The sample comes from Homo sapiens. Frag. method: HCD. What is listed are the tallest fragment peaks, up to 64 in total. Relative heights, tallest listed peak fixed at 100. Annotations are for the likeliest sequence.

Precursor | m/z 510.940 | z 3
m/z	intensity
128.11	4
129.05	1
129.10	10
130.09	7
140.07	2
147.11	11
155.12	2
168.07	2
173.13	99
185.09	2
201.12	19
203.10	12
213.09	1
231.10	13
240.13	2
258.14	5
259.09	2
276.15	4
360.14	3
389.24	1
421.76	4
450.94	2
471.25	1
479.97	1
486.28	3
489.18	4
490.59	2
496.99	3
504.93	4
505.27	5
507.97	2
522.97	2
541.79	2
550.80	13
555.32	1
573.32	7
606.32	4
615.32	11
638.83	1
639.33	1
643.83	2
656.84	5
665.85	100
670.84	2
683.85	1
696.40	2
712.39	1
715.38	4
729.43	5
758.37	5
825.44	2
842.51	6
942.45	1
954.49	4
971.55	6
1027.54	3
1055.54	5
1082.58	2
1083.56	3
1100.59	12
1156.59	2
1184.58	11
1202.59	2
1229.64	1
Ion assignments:
mz,ion
147.11,y1
276.15,y2
389.24,y3
573.32,y5
729.43,y6
842.51,y7
421.76,y7(2+)
971.55,y8
486.28,y8(2+)
1100.59,y9
550.80,y9(2+)
1229.64,y10
615.32,y10(2+)
665.85,y11(2+)
715.38,y12(2+)
201.12,b2
1055.54,b9
129.10,y1-H2O
130.09,y1-NH3
258.14,y2-H2O
555.32,y5-H2O
712.39,y6-NH3
1082.58,y9-H2O
1083.56,y9-NH3
541.79,y9-H2O(2+)
606.32,y10-H2O(2+)
656.84,y11-H2O(2+)
683.85,b12-H2O(2+)
173.13,a2
1027.54,a9
504.93,precursor-H2O(3+)
185.09,int. PS
203.10,int. TE-CO
213.09,int. TE-H2O
231.10,int. TE
259.09,int. EE
360.14,int. TEE
489.18,int. TEEE
505.27,precursor-H2O(3+) iso1
Best match: TVTEEEIRPSLEK
Estimated probability: 99%
Also possible: none
Mods: none
Bond coverage: 12 of 12
From protein: Catenin alpha-3 (CTNNA3, Q9UI47)
Location: 290-302
Species: Homo sapiens
Observed mass: 1529.798 Da
Order not fixed by the main ion series: none